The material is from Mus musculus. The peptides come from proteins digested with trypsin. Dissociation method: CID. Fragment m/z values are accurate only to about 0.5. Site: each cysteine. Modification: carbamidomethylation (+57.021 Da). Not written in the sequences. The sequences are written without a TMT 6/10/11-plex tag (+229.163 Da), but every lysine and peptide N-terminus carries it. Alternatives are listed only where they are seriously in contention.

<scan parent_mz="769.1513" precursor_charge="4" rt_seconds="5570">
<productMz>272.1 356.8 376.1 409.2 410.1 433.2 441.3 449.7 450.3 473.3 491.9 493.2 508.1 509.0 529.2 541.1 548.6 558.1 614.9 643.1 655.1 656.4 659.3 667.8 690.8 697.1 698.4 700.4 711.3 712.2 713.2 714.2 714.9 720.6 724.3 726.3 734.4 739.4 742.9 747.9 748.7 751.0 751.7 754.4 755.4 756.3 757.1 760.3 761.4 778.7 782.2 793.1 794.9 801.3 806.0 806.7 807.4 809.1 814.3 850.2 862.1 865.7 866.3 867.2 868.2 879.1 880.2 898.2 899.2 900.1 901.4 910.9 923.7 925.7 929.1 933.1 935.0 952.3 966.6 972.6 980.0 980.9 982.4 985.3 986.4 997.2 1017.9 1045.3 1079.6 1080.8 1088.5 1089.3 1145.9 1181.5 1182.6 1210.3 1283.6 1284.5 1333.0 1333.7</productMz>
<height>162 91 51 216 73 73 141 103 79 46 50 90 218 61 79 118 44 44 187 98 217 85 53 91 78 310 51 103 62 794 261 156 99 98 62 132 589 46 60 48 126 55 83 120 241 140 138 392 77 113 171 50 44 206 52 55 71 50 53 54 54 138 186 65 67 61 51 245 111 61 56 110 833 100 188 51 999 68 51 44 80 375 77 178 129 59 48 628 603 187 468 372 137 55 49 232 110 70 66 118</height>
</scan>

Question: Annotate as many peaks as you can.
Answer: 272.1 [y2 +PR], 409.2 [y3 +H], 508.1 [y4 +V], 655.1 [y5 +F], 712.2 [y6 +G], 898.2 [y7 +W], 449.7 [y7 2+], 985.3 [y8 +S], 493.2 [y8 2+], 529.2 [b2 +IW], 868.2 [b5 +PEI], 982.4 [b6 +N], 667.8 [b9 2+ +VPR], 866.3 [b13 2+], 923.7 [b14 2+ +D], 980.9 [b15 2+ +N], 1045.3 [b16 2+ +E], 1088.5 [b17 2+ +S], 1181.5 [b18 2+ +W], 1283.6 [b20 2+ +GF], 1333.0 [b21 2+ +V], 935.0 [b22 3+ +H], 1079.6 [b17-H2O 2+], 1210.3 [y10-H2O or b19 2+], 410.1 [y3 13C], 509.0 [y4 13C], 713.2 [y6 13C], 899.2 [y7 13C], 986.4 [y8 13C]

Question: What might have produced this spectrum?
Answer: IWPEINVPRPDALDNESWGFVHPR
Est. probability: 99%